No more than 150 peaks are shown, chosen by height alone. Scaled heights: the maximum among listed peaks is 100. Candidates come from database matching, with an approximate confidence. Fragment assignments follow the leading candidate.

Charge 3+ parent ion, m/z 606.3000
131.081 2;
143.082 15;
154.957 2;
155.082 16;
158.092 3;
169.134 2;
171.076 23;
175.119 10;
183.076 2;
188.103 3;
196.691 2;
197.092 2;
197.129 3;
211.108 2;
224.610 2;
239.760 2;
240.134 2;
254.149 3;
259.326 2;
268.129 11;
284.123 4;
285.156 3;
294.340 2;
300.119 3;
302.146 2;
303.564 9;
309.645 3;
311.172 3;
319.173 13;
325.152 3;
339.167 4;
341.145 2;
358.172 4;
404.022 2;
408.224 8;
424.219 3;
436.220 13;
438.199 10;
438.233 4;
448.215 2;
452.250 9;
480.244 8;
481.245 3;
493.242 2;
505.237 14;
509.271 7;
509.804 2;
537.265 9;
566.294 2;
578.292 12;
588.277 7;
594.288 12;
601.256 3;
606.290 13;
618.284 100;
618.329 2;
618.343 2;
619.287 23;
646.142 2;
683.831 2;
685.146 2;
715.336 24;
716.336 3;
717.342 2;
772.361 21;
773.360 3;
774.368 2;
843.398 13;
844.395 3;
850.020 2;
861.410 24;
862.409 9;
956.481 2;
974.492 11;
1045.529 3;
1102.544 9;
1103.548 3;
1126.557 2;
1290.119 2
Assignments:
175.119: y1+ +R
319.173: y3+ +SG
448.215: y4+ +E
224.610: y4++
505.237: y5+ +G
618.284: y6+ +P[+15.9949]
309.645: y6++
715.336: y7+ +P
358.172: y7++
772.361: y8+ +G
843.398: y9+ +A
956.481: y10+ +L
1126.557: y12+ +P[+15.9949]G
171.076: b2+ +GP[+15.9949]
284.123: b3+ +P[+15.9949]
341.145: b4+ +G
438.199: b5+ +P
537.265: b6+ +V
594.288: b7+ +G
861.410: b10+ +PP[+15.9949]G
974.492: b11+ +L
1045.529: b12+ +A
1102.544: b13+ +G
158.092: y1-NH3+
302.146: y3-NH3+
601.256: y6-NH3+
143.082: a2+
509.271: a6+
566.294: a7+
155.082: int(GP)
169.134: int(PV-CO)
197.129: int(PV)
211.108: int(PP[+15.9949])
254.149: int(GPV)
268.129: int(P[+15.9949]GP)
300.119: int(P[+15.9949]GE)
311.172: int(GPVG)
325.152: int(GPP[+15.9949]G)
339.167: int(AGPP[+15.9949])
424.219: int(P[+15.9949]GPVG)
452.250: int(PP[+15.9949]GLA)
480.244: int(P[+15.9949]P[+15.9949]GPV)
481.245: int(P[+15.9949]P[+15.9949]GPV) M+1
619.287: y6+ M+1
716.336: y7+ M+1
717.342: y7+ M+2
773.360: y8+ M+1
774.368: y8+ M+2
844.395: y9+ M+1
862.409: b10+ M+1
1103.548: b13+ M+1
Shortlist:
1. GP[+15.9949]P[+15.9949]GPVGPP[+15.9949]GLAGPP[+15.9949]GESGR (prob. 0.35)
2. GPP[+15.9949]GP[+15.9949]VGPP[+15.9949]GLAGPP[+15.9949]GESGR (prob. 0.30)
Localization is not certain.

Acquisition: Taxonomy: Equus caballus. The digesting enzyme was trypsin. Data were collected on Q Exactive HF.